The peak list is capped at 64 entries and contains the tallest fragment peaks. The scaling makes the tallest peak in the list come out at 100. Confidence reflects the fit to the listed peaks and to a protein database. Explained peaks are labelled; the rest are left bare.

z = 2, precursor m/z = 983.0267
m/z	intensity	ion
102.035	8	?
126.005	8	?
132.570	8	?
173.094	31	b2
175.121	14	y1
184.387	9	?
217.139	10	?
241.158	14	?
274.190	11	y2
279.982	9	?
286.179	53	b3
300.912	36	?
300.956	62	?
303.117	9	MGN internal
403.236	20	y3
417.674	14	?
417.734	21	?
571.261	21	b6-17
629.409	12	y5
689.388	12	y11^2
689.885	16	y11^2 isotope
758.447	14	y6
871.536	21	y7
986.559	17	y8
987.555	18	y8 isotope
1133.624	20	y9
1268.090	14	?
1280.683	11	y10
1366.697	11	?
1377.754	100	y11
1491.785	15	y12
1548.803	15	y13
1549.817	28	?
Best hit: TAIMGNPFFDIELIEVR (0.99)
Modifications: none | Chemical formula: C90H141N21O26S | Precursor mass error: +15.8 ppm | Backbone bonds with an ion: 14 of 16 | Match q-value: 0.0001 | Measured neutral mass: 1964.039 Da | Order not fixed by the main ion series: T1-A2

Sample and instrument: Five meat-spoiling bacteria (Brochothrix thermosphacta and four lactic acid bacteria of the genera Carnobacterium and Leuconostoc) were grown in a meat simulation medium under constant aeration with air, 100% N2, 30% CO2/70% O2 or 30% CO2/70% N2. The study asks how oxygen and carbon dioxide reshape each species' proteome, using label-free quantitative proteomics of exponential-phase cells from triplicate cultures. For digestion, trypsin was used. Recorded with HCD fragmentation (instrument: Q Exactive HF-X).